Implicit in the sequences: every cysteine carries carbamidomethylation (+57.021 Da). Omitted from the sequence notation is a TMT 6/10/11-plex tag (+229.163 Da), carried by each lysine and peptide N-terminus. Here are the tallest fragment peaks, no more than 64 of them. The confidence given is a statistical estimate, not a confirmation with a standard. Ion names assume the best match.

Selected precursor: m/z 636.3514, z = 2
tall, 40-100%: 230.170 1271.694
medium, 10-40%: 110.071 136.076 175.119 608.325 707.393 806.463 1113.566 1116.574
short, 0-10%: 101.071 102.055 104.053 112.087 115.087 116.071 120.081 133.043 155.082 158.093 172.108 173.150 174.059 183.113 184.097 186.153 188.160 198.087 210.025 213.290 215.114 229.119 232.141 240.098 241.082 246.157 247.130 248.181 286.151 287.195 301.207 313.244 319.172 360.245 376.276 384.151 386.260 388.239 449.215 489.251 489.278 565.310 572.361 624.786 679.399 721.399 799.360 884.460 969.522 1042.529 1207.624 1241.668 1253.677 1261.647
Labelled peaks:
R-NH3 immonium 112.087
Y immonium 136.076
y1-NH3 158.093
y1 175.119
y2-NH3 215.114
intact tag 230.170
y2 232.141
y3-NH3 286.151
b1 287.195
a2 360.245
b2 388.239
y4-NH3 449.215
y5 565.310
b4 608.325
a5 679.399
b5 707.393
y7 721.399
b6 806.463
y8 884.460
b7 969.522
p 1271.694
Peptide call: GTYGVVYAGR
Match probability: 0.99
Other contenders: none
Mods: only the fixed ones
Mass error: +0.8 ppm
Share of listed intensity explained: 56%
Backbone bonds with an ion: 9 of 9
Organism: Homo sapiens
Order taken from the database: none

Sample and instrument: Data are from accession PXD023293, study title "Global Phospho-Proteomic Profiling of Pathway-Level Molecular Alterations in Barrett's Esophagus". The sample material stems from Homo sapiens. Recorded for this sample: material: esophageal biopsy; multiplexed: Barrett's esophagus, paired adjacent normal and non-Barrett's control biopsies. Enzyme used for proteolysis: trypsin. The instrument used was Q Exactive HF-X. Fragment m/z values are singly charged equivalents where a charge could be assigned, and as recorded otherwise.